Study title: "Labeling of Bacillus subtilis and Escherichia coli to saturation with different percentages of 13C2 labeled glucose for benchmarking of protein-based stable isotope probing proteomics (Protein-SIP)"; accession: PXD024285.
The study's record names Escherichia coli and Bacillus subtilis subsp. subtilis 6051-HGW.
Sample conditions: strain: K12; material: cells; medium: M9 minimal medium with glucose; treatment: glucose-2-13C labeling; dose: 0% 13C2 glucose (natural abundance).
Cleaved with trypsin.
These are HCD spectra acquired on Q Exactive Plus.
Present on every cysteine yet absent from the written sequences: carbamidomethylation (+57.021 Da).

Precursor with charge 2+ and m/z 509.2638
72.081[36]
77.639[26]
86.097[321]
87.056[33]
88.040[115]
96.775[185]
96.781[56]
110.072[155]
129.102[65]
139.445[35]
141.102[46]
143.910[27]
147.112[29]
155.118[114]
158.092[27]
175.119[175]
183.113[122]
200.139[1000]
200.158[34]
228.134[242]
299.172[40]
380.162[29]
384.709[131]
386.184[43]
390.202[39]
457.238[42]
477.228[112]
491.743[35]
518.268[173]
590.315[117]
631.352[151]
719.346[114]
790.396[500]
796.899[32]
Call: NIAELSGGEK, probability 0.99
Mods: none
Monoisotopic mass: 1016.5138 Da
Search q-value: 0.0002
Protein's organism: Escherichia coli
Observed mass: 1016.513 Da
Order not shown by the fragments: N1-I2, G7-E9
Peak identities:
86.097 → immonium L/I
87.056 → a1
129.102 → y1-H2O
147.112 → y1
200.139 → a2
228.134 → b2
299.172 → b3
390.202 → y4
477.228 → y5
590.315 → y6
719.346 → y7
790.396 → y8